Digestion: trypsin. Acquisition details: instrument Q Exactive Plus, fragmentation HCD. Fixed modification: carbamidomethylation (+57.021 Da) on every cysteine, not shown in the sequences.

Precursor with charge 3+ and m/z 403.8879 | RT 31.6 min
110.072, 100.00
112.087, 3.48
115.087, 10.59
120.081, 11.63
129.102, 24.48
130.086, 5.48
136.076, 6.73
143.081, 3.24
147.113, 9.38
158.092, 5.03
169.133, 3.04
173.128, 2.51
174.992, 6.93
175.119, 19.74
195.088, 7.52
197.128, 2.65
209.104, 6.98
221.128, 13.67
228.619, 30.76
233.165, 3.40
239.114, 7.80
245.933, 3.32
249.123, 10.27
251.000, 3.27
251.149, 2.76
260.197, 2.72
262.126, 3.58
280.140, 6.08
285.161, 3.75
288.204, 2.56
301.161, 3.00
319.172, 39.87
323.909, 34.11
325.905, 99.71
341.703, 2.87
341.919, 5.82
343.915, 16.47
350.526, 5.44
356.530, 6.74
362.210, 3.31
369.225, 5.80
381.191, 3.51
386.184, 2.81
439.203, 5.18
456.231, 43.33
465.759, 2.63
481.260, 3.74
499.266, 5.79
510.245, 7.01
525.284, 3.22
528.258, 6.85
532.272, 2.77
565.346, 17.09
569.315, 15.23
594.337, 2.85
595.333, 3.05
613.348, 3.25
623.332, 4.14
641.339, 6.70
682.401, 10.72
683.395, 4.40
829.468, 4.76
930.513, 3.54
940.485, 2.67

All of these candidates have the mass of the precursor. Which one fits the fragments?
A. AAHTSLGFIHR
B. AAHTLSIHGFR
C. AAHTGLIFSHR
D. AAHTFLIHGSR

D, i.e. AAHTFLIHGSR.

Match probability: 0.99
Assigned peaks:
110.072 → immonium H
456.231 → y4
319.172 → y3
228.619 → y4++
175.119 → y1
569.315 → y5
221.128 → internal-TF-CO
120.081 → immonium F
682.401 → y6
115.087 → a2
249.123 → internal-TF
239.114 → internal-HT
195.088 → internal-HG
510.245 → b5-H2O
209.104 → internal-AH
528.258 → b5
356.530 → y9+++
641.339 → b6
280.140 → b3
499.266 → internal-HTFL
439.203 → y4-NH3
158.092 → y1-NH3
829.468 → y7
623.332 → b6-H2O
285.161 → y5++
930.513 → y8
381.191 → b4
112.087 → immonium R-NH3
362.210 → internal-TFL
613.348 → a6
143.081 → b2
525.284 → y9-H2O++
301.161 → y3-H2O
341.703 → y6++
386.184 → internal-HTF
251.149 → internal-IH
465.759 → y8++